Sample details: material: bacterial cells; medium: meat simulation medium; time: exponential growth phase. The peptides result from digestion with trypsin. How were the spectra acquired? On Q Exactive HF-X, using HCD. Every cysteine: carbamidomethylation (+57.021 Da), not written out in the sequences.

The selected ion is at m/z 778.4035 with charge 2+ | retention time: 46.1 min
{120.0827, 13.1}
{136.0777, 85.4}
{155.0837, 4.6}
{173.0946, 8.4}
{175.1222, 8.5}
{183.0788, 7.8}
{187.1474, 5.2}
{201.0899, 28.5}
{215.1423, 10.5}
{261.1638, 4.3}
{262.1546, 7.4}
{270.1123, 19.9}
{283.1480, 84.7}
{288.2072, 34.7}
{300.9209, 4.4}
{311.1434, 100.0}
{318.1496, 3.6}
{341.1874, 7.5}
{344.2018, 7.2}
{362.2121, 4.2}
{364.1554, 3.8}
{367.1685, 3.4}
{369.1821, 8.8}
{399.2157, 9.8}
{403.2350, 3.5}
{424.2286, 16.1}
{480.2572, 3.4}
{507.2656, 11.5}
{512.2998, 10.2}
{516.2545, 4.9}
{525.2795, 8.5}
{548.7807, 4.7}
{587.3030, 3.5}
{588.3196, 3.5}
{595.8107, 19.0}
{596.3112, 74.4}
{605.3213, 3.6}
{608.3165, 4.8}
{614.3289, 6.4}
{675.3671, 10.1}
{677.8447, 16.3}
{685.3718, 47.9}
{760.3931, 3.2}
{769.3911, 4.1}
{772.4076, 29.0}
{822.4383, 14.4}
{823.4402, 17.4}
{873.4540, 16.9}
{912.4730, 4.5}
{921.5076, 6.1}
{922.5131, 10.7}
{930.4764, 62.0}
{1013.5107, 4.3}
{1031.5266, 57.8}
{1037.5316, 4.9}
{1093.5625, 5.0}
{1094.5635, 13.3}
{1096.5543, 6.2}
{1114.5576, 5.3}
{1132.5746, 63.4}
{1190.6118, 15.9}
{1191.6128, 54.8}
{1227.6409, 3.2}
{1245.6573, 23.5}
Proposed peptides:
1. YFLTTGTSPGQDLR (99%)
Elemental formula: C69H106N18O23 | Precursor error: +15.8 ppm | Matched intensity: 64% | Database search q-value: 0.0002 | Precursor neutral mass: 1554.792 Da | Residues the ladder does not order: Y1-F2, G10-Q11
Labelled peaks: 175.1222 = y1+, 288.2072 = y2+, 403.2350 = y3+, 588.3196 = y5+, 685.3718 = y6+, 772.4076 = y7+, 873.4540 = y8+, 930.4764 = y9+, 1031.5266 = y10+, 1132.5746 = y11+, 1245.6573 = y12+, 311.1434 = b2+, 424.2286 = b3+, 525.2795 = b4+, 912.4730 = y9-H2O+, 1013.5107 = y10-H2O+, 1114.5576 = y11-H2O+, 1227.6409 = y12-H2O+, 614.3289 = y12-H2O++, 507.2656 = b4-H2O+, 608.3165 = b5-H2O+, 283.1480 = a2+, 769.3911 = prec-H2O++, 155.0837 = PG internal, 187.1474 = LT-CO internal, 215.1423 = LT internal, 261.1638 = FL internal, 344.2018 = FLT-H2O internal, 362.2121 = FLT internal, 120.0827 = immonium F, 136.0777 = immonium Y